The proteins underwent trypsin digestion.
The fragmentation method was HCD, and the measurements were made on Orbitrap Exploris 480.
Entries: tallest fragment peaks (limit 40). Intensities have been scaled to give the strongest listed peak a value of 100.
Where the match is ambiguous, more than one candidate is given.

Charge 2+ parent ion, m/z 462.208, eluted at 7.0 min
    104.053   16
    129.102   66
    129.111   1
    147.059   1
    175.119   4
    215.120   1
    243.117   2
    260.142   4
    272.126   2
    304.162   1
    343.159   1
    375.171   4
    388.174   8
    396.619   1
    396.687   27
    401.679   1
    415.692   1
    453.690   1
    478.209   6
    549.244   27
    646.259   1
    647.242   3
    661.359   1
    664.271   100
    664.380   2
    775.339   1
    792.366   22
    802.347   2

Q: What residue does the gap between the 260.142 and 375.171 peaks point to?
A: The step is 115.029; aspartate (D) has residue mass 115.027 and matches it.

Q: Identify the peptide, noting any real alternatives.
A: MKDAC[Propionamide]ER
Posterior probability: 0.90

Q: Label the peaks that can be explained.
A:
104.053  immonium M
175.119  y1
243.117  b2-NH3
260.142  b2
304.162  y2
375.171  b3
388.174  y6-NH3 2+
396.687  y6 2+
453.690  precursor-NH3 2+
478.209  y3
549.244  y4
646.259  y5-H2O
647.242  y5-NH3
664.271  y5
775.339  y6-NH3
792.366  y6